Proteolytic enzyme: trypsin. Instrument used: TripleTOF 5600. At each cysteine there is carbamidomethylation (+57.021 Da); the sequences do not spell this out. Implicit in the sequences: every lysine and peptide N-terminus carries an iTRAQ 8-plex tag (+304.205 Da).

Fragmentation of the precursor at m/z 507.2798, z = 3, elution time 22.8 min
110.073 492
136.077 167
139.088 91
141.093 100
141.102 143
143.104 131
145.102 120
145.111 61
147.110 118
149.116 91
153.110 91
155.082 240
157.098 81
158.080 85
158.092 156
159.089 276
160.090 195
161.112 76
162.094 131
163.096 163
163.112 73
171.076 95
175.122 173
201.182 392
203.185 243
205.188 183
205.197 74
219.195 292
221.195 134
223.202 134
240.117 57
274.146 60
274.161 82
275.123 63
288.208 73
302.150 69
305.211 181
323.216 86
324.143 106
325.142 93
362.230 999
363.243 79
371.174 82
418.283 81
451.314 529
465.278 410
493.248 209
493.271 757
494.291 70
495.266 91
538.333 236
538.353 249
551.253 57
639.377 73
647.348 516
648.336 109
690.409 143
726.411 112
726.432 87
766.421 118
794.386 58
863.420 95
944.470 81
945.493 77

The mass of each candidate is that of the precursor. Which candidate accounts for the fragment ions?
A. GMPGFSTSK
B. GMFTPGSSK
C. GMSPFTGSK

The peptide is GMPGFSTSK (A).

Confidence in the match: secure
Fragment annotation: 362.230 = b1+; 493.271 = b2+; 451.314 = y1+; 647.348 = b4+; 465.278 = a2+; 538.353 = y2+; 305.211 = whole tag; 726.432 = y4+; 302.150 = int. PGF